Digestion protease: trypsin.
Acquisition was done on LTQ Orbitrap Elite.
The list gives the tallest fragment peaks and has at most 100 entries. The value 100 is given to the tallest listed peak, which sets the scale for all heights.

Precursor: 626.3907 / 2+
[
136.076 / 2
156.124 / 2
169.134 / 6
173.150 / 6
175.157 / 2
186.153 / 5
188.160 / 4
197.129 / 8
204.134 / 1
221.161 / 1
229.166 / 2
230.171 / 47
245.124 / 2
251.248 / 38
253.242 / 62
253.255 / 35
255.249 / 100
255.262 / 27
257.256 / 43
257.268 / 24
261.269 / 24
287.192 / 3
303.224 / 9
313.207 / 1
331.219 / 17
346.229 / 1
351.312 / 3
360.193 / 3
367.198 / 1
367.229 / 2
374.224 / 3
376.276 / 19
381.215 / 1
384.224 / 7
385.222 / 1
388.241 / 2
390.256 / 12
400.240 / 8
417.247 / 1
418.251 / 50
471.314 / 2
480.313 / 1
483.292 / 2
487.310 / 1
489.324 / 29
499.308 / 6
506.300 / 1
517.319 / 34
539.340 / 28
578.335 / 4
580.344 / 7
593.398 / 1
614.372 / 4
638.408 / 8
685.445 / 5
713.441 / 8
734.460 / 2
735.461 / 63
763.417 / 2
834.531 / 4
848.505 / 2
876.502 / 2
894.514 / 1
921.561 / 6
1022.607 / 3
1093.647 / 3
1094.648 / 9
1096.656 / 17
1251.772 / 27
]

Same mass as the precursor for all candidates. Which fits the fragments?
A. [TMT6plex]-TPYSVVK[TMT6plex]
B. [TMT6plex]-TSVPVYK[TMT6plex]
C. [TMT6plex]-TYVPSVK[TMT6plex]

[TMT6plex]-TSVPVYK[TMT6plex], labeled B. Looking at matched b and y ions, we get 4 for A, 12 for B and 4 for C.

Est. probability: 99%
Fragment matches:
mz,ion
136.08,imm. Y
230.17,cleaved tag
303.22,a1
331.22,b1
360.19,int. PVY
376.28,y1
390.26,a2
400.24,b2-H2O
418.25,b2
489.32,a3
499.31,b3-H2O
517.32,b3
539.34,y2
614.37,b4
638.41,y3
685.45,a5
713.44,b5
735.46,y4
834.53,y5
848.51,a6
876.50,b6
921.56,y6
1251.77,parent